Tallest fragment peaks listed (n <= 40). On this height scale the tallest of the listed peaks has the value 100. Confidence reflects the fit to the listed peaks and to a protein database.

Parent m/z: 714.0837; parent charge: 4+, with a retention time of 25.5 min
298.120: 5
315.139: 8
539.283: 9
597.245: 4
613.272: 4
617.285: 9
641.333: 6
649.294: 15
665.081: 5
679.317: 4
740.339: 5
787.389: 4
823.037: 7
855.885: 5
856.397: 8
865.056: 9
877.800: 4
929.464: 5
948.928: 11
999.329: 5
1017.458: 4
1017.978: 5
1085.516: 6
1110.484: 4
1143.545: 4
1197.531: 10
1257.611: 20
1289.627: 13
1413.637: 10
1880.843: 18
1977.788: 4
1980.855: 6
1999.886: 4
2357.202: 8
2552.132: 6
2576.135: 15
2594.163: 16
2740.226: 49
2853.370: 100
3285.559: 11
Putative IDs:
1) LFQFHFHWGSTNEHGSEH(cam)TVDGVK (20%)
2) LFQFHFHWGSTNEHGSEHTVD(cam)GVK (10%)
3) LFQFHFHWGSTNEHGSE(cam)HTVDGVK (5%)
The site of the modification is ambiguous.
Measured neutral mass: 2852.306 Da
Marked peaks under the best match:
y16²⁺ 855.885
y22³⁺ 865.056
y17²⁺ 948.928
y18²⁺ 1017.458
y10 1085.516
b8 1143.545
y22-NH3 2576.135
y23 2740.226

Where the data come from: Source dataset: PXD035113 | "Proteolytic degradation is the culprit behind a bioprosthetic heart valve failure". Source organism: Homo sapiens. Digested with trypsin. Measured on maXis.